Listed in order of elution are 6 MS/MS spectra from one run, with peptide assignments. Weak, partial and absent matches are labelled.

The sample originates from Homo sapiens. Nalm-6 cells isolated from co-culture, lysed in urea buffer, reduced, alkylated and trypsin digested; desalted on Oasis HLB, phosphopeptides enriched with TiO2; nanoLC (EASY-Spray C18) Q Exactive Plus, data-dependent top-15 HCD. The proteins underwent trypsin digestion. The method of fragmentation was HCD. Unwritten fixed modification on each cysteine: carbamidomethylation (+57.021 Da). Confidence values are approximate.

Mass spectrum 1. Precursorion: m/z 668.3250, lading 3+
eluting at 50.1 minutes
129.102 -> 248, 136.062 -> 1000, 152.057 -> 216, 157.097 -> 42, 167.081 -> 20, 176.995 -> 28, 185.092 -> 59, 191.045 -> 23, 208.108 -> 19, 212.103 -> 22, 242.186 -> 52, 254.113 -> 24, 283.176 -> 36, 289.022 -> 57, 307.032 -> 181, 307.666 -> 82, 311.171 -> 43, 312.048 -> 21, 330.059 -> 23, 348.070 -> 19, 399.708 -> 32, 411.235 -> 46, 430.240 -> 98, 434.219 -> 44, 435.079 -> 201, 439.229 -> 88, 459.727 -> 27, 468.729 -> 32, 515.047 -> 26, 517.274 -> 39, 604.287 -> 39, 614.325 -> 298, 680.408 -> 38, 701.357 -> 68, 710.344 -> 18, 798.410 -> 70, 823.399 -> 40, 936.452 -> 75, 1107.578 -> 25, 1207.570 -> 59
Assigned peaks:
- 430.240: y_4
- 517.274: y_5 +S
- 614.325: y_6 +P
- 307.666: y_6^2
- 701.357: y_7 +S
- 798.410: y_8 +P
- 399.708: y_8^2
- 242.186: b_2 +LK
- 680.408: b_8
- 434.219: y_9-H3PO4^2
- 1107.578: b_13-H3PO4
- 212.103: int PGG
- 283.176: int KPG
- 311.171: int PGGV
- 439.229: int PGGVGA
Putative IDs: {"LKPGGVGAPSSSS(ph)PSPSPSAR": "75%", "LKPGGVGAPSSS(ph)SPSPSPSAR": "5%", "LKPGGVGAPSS(ph)SSPSPSPSAR": "5%"}

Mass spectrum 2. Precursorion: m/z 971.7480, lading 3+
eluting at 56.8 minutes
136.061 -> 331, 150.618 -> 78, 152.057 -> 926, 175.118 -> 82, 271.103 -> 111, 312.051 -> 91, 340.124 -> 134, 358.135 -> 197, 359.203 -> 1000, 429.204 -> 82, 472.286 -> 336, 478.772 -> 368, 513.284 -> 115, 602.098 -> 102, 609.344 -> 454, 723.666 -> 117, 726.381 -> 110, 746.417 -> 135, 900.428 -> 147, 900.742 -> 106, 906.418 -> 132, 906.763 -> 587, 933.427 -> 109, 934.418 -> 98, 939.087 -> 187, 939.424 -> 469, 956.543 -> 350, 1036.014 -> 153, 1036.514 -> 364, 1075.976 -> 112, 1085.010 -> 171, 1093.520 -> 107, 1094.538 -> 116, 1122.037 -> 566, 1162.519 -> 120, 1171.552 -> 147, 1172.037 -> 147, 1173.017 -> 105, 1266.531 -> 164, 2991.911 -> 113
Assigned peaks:
- 175.118: y_1 +R
- 359.203: y_3 +PS
- 472.286: y_4 +I
- 609.344: y_5 +H
- 956.543: y_8 +PIH
- 478.772: y_8^2
- 513.284: y_9-H3PO4^2
- 726.381: y_13-H3PO4^2
- 1085.010: y_19-H3PO4^2
- 271.103: b_4-H2O
- 358.135: b_5-H2O
Putative IDs: {"SGSGSVGNGSSRYS(ph)PSQNS(ph)PIHHIPSR picked at isotope +1": "35%", "SGSGSVGNGS(ph)SRYSPSQNS(ph)PIHHIPSR picked at isotope +1": "15%", "SGSGSVGNGSS(ph)RYSPSQNS(ph)PIHHIPSR picked at isotope +1": "10%", "SGSGSVGNGSSRY(ph)SPSQNS(ph)PIHHIPSR picked at isotope +1": "10%"}

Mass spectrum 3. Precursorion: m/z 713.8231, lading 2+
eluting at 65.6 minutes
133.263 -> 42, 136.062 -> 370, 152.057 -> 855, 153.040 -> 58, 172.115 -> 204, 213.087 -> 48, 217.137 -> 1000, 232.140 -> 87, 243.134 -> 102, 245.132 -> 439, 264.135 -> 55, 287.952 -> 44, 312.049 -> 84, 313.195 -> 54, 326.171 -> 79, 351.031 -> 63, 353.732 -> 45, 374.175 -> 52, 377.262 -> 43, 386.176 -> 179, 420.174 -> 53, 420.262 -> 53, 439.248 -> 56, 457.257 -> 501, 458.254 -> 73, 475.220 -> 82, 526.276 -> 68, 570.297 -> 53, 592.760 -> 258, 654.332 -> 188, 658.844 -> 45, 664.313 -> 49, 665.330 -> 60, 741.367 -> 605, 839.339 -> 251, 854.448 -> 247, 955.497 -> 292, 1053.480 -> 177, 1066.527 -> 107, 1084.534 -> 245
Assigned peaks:
- 232.140: y_2 +GR
- 457.257: y_4 +PQ
- 839.339: y_7 +SQS(ph)
- 420.174: y_7^2
- 1053.480: y_9 +TL
- 245.132: b_2 +ML
- 374.175: b_3 +E
- 475.220: b_4 +T
- 526.276: y_5-H3PO4
- 654.332: y_6-H3PO4
- 741.367: y_7-H3PO4
- 854.448: y_8-H3PO4
- 955.497: y_9-H3PO4
- 1084.534: y_10-H3PO4
- 570.297: b_5-H2O
- 217.137: a_2
- 243.134: int LE
Putative IDs: {"MLETLSQS(ph)PQGR": "98%"}

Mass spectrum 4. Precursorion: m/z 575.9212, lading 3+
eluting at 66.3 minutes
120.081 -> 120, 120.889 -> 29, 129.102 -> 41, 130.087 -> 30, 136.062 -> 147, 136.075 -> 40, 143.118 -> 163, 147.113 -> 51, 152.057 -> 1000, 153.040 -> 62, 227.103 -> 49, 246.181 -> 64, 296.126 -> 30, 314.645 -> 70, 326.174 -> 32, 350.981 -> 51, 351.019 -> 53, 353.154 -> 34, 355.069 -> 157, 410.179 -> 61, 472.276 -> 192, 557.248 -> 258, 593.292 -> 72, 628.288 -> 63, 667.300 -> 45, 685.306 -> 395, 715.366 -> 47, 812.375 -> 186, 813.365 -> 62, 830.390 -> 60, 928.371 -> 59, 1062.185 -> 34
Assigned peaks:
- 147.113: y_1 +K
- 246.181: y_2 +V
- 472.276: y_4 +PE
- 928.371: y_8
- 353.154: b_4
- 410.179: b_5 +G
- 557.248: b_6 +F
- 628.288: b_7 +A
- 314.645: b_7^2
- 685.306: b_8 +G
- 129.102: y_1-H2O
- 130.087: y_1-NH3
- 715.366: y_7-H3PO4
- 830.390: y_8-H3PO4
- 667.300: b_8-H2O
- 227.103: int PE
- 326.174: int PEV
- 120.081: immonium F
Putative IDs: {"HGGTGFAGIDSSS(ph)PEVK": "60%", "HGGTGFAGIDSS(ph)SPEVK": "20%", "HGGTGFAGIDS(ph)SSPEVK": "20%"}

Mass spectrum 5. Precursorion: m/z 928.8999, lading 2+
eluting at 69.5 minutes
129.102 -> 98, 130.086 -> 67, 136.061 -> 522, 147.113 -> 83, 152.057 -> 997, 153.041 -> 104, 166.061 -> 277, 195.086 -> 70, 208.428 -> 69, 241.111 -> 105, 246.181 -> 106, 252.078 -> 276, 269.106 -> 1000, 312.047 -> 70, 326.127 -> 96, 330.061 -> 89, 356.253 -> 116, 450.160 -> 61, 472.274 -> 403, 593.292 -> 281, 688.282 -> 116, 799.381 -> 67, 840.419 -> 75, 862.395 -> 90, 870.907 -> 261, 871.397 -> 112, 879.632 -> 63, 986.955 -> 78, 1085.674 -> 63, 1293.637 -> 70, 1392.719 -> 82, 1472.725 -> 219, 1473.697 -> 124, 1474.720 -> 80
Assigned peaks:
- 147.113: y_1 +K
- 246.181: y_2 +V
- 472.274: y_4 +PE
- 269.106: b_2 +MH
- 326.127: b_3 +G
- 688.282: b_7
- 129.102: y_1-H2O
- 130.086: y_1-NH3
- 241.111: a_2
Putative IDs: {"MHGGTGFAGIDSSS(ph)PEVK": "60%", "MHGGTGFAGIDS(ph)SSPEVK": "20%", "MHGGTGFAGIDSS(ph)SPEVK": "10%"}

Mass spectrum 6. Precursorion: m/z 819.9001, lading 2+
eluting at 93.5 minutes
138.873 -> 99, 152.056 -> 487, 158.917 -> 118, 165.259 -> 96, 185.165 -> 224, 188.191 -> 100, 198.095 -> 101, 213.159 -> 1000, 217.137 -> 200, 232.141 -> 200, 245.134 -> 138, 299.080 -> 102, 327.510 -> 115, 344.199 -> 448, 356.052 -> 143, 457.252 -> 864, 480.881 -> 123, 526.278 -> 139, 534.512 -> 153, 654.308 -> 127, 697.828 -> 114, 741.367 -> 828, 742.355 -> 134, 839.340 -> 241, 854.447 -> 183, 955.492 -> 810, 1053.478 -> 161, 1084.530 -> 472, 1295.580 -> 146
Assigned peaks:
- 232.141: y_2 +GR
- 457.252: y_4 +PQ
- 839.340: y_7 +SQS(ph)
- 1053.478: y_9 +TL
- 213.159: b_2 +LV
- 344.199: b_3 +M
- 526.278: y_5-H3PO4
- 741.367: y_7-H3PO4
- 854.447: y_8-H3PO4
- 955.492: y_9-H3PO4
- 1084.530: y_10-H3PO4
- 185.165: a_2
Putative IDs: {"LVMLETLSQS(ph)PQGR": "95%"}